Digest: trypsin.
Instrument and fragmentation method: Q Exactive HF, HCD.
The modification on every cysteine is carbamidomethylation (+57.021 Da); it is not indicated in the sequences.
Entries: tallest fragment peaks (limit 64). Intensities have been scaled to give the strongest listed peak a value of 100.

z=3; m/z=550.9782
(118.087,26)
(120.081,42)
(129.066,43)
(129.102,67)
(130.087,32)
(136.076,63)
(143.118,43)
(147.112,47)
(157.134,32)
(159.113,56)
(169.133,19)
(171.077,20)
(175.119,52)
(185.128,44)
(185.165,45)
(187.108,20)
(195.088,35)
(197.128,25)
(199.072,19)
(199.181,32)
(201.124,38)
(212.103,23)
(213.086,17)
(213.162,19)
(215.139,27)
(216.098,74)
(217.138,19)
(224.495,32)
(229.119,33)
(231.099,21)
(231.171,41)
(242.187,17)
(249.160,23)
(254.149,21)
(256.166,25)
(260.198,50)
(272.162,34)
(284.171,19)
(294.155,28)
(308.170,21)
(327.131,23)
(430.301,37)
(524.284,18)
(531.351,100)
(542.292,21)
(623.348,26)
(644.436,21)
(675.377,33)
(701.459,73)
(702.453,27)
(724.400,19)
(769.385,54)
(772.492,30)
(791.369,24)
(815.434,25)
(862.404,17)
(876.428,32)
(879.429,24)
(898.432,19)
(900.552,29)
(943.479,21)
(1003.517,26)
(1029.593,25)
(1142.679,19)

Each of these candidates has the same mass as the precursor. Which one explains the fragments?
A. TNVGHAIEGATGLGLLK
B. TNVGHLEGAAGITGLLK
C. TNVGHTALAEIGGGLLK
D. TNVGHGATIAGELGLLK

B

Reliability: 0.99
Assignments: 531.351 = y5; 216.098 = b2; 701.459 = y7; 129.102 = y1-H2O; 260.198 = y2; 147.112 = y1; 430.301 = y4; 272.162 = int(GIT); 130.087 = y1-NH3; 772.492 = y8; 900.552 = y10; 294.155 = int(VGH); 1029.593 = y11; 879.429 = b9; 791.369 = b8-NH3; 644.436 = y6; 308.170 = int(GHL); 254.149 = int(GIT-H2O); 199.072 = b2-NH3; 1142.679 = y12; 862.404 = b9-NH3; 242.187 = y2-H2O